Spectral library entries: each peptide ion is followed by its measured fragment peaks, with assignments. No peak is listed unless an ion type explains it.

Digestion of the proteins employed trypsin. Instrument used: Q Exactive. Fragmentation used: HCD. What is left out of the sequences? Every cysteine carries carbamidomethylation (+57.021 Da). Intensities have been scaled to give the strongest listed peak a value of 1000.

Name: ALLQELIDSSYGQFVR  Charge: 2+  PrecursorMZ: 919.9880
-----
157.134 138 [a2]
175.119 155 [y1]
185.129 296 [b2]
242.150 280 [internal LQ]
258.108 143 [internal QE]
274.188 80 [y2]
298.213 159 [b3]
353.181 30 [internal LQE-H2O]
355.234 37 [internal LLQ]
371.192 243 [internal LQE]
409.246 55 [b4-NH3]
421.256 140 [y3]
426.270 90 [b4]
484.277 130 [internal LLQE]
527.320 60 [a5]
537.303 43 [b5-H2O]
538.288 134 [b5-NH3]
549.316 53 [y4]
555.314 316 [b5]
606.337 246 [y5]
640.403 70 [a6]
650.393 28 [b6-H2O]
651.375 57 [b6-NH3]
668.399 263 [b6]
762.378 103 [y13-H2O^2]
769.399 192 [y6]
781.482 81 [b7]
856.430 217 [y7]
943.463 465 [y8]
1040.480 43 [y9-H2O]
1058.490 1000 [y9]
1153.564 31 [y10-H2O]
1171.575 800 [y10]
1284.659 468 [y11]
1395.698 46 [y12-H2O]
1413.701 394 [y12]
1524.735 55 [y13-NH3]
1541.758 139 [y13]
1654.848 31 [y14]
-----
Confidence: 99%

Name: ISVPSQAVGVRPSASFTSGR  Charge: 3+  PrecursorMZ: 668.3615
-----
157.097 12 [internal VG]
173.129 34 [a2]
175.119 20 [y1]
183.113 54 [b2-H2O]
185.092 21 [internal PS]
201.123 77 [b2]
282.181 93 [b3-H2O]
295.140 16 [internal PSQ-H2O]
313.150 15 [internal PSQ]
384.188 23 [internal PSQA]
483.257 13 [internal PSQAV]
533.275 19 [y10^2]
568.632 307 [y17^3]
582.806 11 [y11^2]
601.656 68 [y18^3]
611.320 93 [y12^2]
660.854 90 [y13^2]
696.374 89 [y14^2]
751.894 14 [y15-NH3^2]
760.402 94 [y15^2]
794.914 15 [y16-H2O^2]
795.420 20 [y16-H2O^2 iso1]
803.918 158 [y16^2]
843.438 18 [y17-H2O^2]
843.936 34 [y17-NH3^2]
852.445 1000 [y17^2]
901.978 71 [y18^2]
909.444 16 [y9]
945.494 140 [y19^2]
-----
Confidence: 99%

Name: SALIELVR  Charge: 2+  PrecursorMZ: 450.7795
-----
72.082 146 [imm(V)]
84.045 77 [imm(E-H2O)]
86.097 1000 [imm(L/I)]
102.056 34 [imm(E)]
131.082 245 [a2]
157.134 24 [internal AL-CO]
158.093 20 [y1-NH3]
159.077 226 [b2]
175.119 163 [y1]
185.129 16 [internal AL]
199.180 252 [internal LI-CO]
227.175 82 [internal LI]
243.133 24 [internal IE]
272.160 178 [b3]
274.187 24 [y2]
315.203 22 [y5^2]
356.219 22 [internal LIE]
371.745 18 [y6^2]
387.271 93 [y3]
516.314 414 [y4]
629.398 371 [y5]
742.481 179 [y6]
-----
Confidence: 99%

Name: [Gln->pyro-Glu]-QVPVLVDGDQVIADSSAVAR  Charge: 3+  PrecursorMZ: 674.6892
-----
157.134 109 [internal IA-CO]
169.134 209 [internal VP-CO]
175.119 153 [y1]
183.113 49 [a2]
185.129 87 [internal IA]
185.165 62 [internal VL-CO]
197.128 97 [internal VP]
213.160 40 [internal VL]
244.093 46 [internal DQ]
246.157 54 [y2]
288.083 56 [internal DGD]
300.156 85 [internal IAD]
301.115 50 [internal GDQ]
308.160 193 [b3]
310.212 85 [internal PVL]
345.224 59 [y3]
379.234 199 [a4]
407.229 536 [b4]
409.282 63 [internal VPVL]
416.142 111 [internal DGDQ]
416.261 87 [y4]
492.321 52 [a5]
503.295 127 [y5]
520.313 380 [b5]
524.311 65 [internal PVLVD]
590.325 297 [y6]
619.382 165 [b6]
687.337 42 [y7-H2O]
705.351 561 [y7]
776.390 1000 [y8]
808.418 58 [y16^2]
871.466 42 [y9-H2O]
889.474 693 [y9]
988.545 128 [y10]
1133.595 41 [b11]
-----
Confidence: 99%

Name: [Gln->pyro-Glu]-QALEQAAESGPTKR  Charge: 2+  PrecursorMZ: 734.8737
-----
102.056 144 [imm(E)]
175.119 409 [y1]
200.103 94 [internal QA]
240.098 114 [internal EQ-H2O]
243.134 313 [internal LE]
258.108 240 [internal EQ]
268.166 132 [a3]
271.140 124 [internal QAA]
296.161 429 [b3]
371.191 123 [internal LEQ]
384.224 79 [internal GPTK]
425.204 455 [b4]
442.231 148 [internal ALEQ]
458.745 88 [y9^2]
501.317 98 [y4]
513.772 128 [y10-H2O^2]
514.265 234 [y10-NH3^2]
522.776 333 [y10^2]
535.251 102 [b5-H2O]
553.262 385 [b5]
558.337 295 [y5]
578.294 109 [y11-H2O^2]
587.298 285 [y11^2]
606.288 72 [b6-H2O]
624.300 734 [b6]
643.842 123 [y12^2]
645.369 572 [y6]
695.335 139 [b7]
725.872 323 [parent-H2O^2]
726.366 462 [parent-NH3^2]
774.411 624 [y7]
845.449 1000 [y8]
916.484 873 [y9]
1027.516 73 [y10-NH3]
1044.542 321 [y10]
-----
Confidence: 99%

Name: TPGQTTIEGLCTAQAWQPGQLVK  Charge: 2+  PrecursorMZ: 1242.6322
-----
283.140 114 [internal PGQ]
359.265 61 [y3]
384.188 122 [b4]
396.225 64 [internal PGQL]
467.225 59 [b5-H2O]
485.236 79 [b5]
495.294 80 [internal PGQLV]
544.347 34 [y5]
568.272 62 [b6-H2O]
586.285 48 [b6]
641.399 1000 [y6]
671.376 37 [a7]
681.358 118 [b7-H2O]
699.368 106 [b7]
752.432 126 [y7-NH3]
769.458 140 [y7]
810.400 68 [b8-H2O]
828.409 141 [b8]
885.434 39 [b9]
955.538 161 [y8]
980.505 54 [b10-H2O]
998.517 99 [b10]
1026.575 152 [y9]
1158.546 43 [b11]
1192.111 54 [y22^2]
1225.662 100 [y11]
1233.636 96 [parent-H2O^2]
1234.124 197 [parent-NH3^2]
1326.720 107 [y12]
1330.631 40 [b13]
1458.694 56 [b14]
1486.749 235 [y13]
1529.727 66 [b15]
1599.830 51 [y14]
1656.856 272 [y15]
1697.811 35 [b16-H2O]
1715.812 71 [b16]
1785.897 243 [y16]
1825.857 52 [b17-H2O]
1826.856 64 [b17-NH3]
1843.867 183 [b17]
1898.980 85 [y17]
2000.039 76 [y18]
2101.090 61 [y19]
-----
Confidence: 99%